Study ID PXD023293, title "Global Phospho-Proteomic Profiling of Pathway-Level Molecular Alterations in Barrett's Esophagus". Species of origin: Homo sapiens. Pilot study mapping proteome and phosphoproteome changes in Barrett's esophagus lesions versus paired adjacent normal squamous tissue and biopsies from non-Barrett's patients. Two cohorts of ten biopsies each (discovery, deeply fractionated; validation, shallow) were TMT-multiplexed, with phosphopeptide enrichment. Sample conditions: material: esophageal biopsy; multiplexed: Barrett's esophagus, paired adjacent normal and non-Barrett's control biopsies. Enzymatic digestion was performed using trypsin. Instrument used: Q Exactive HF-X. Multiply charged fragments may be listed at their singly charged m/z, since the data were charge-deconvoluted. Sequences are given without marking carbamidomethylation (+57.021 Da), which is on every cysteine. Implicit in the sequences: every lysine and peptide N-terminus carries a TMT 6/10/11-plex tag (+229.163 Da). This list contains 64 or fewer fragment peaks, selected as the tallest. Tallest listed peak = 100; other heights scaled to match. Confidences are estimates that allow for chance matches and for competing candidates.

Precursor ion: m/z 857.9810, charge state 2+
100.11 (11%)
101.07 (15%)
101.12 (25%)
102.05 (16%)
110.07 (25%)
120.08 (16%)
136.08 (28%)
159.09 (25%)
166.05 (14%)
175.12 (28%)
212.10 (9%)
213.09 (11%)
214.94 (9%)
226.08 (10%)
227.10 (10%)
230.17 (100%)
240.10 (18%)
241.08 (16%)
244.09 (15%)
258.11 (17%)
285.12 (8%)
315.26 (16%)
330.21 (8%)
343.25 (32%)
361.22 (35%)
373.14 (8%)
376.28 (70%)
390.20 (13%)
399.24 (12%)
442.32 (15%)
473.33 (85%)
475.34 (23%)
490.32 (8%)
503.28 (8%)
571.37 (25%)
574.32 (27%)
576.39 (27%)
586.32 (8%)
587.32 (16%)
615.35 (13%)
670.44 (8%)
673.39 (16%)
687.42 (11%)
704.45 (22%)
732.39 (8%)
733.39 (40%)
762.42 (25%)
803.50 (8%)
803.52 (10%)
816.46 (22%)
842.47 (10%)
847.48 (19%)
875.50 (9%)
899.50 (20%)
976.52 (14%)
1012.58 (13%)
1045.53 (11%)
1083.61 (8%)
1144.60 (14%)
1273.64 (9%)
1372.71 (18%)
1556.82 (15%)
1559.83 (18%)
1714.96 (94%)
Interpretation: LVEVGGDVQLDSVR (near certain, 99%)
Elemental formula: C71[13C]4H128N19[15N]O25 | Theoretical neutral mass: 1713.9464 Da | From protein: Galectin-7 (LGALS7, P47929) | Position in protein: 121-134 | Residues the ladder does not order: G5-D7, V8-D11, S12-V13
Peaks accounted for: cleaved tag at 230.17; precursor at 1714.96; y(3) at 361.22; b(1) at 343.25; y(1) at 175.12; b(3) at 571.37; y(7) at 816.46; b(7) at 899.50; y(13) at 1372.71; a(1) at 315.26; immonium E at 102.05; b(2) at 442.32; immonium Q at 101.07; y(11) at 1144.60; y(10) at 1045.53; y(12) at 1273.64; b(4) at 670.44